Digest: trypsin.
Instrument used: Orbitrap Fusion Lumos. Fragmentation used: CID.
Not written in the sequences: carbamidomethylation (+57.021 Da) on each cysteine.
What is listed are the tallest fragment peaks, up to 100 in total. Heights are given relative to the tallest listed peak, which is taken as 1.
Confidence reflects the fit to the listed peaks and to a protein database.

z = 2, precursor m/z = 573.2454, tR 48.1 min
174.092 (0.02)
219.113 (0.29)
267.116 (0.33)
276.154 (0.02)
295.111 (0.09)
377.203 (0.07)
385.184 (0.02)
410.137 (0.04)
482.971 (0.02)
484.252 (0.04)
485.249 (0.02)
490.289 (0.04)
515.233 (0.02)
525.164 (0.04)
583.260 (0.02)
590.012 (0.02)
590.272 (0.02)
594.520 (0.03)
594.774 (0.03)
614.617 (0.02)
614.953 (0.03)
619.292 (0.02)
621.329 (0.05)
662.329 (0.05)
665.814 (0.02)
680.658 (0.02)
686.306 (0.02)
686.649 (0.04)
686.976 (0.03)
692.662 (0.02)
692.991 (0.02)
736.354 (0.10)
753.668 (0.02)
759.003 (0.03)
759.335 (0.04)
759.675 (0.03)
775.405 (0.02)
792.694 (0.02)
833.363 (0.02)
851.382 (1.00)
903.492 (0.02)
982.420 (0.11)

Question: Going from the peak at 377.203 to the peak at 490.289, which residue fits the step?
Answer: That is a gap of 113.086, so it matches leucine or isoleucine (L/I) (residue mass 113.084).

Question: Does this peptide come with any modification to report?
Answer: No modification to report.

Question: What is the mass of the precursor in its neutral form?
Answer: M = (m/z − 1.00728) × 2 = 1144.476 Da.

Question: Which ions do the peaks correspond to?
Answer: 276.154 y2 +EK | 377.203 y3 +T | 490.289 y4 +L | 621.329 y5 +M | 736.354 y6 +D | 851.382 y7 +D | 982.420 y8 +M | 295.111 b2 +YM | 410.137 b3 +D | 525.164 b4 +D | 833.363 y7-H2O | 267.116 a2

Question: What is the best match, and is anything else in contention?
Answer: YMDDMLTEK - 99%

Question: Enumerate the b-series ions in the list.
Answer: b2, b3 and b4.

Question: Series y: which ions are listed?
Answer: y2, y3, y4, y5, y6, y7 and y8.

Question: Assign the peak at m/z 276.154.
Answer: m/z: 276.154 | Ion: y2 | Description: the last 2 residues (EK), charge 1+

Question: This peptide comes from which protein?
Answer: Merozoite surface protein MSA180 (PF3D7_1014100, Q8IJQ4), residues 1279 to 1287.